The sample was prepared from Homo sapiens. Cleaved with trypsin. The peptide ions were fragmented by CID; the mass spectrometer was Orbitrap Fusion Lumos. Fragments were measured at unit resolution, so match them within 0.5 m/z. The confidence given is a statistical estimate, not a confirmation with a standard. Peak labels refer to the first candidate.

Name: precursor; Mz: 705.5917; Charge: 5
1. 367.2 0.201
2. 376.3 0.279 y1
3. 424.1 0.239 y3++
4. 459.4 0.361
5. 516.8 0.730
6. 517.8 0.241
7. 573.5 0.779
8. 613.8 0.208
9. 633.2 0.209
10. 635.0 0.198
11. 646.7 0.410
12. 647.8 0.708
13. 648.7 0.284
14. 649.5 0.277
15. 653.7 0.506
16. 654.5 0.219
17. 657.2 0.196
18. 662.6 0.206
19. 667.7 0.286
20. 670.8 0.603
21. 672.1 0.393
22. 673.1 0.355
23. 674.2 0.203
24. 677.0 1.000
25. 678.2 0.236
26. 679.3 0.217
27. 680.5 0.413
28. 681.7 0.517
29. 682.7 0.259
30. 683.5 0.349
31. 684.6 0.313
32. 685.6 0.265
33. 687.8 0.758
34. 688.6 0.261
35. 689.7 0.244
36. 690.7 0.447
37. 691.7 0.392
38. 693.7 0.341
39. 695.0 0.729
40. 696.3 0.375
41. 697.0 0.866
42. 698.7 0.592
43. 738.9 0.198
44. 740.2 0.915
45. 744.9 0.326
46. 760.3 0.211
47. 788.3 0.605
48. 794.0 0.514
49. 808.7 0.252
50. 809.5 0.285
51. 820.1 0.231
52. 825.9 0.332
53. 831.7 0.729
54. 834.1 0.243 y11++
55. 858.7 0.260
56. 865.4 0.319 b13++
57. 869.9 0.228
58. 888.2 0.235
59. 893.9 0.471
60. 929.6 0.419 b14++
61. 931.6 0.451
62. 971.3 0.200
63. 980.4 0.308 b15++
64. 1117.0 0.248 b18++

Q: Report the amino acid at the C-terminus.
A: Lysine [K].

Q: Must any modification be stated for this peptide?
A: Yes, namely a TMT 6/10/11-plex tag on the N-terminus, oxidation on M7, a TMT 6/10/11-plex tag on K24 and a TMT 6/10/11-plex tag on K25.

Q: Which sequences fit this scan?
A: [TMT6plex]-VGATYFM[Oxidation]TYHTVLQTSADFIDALK[TMT6plex]K[TMT6plex], 99%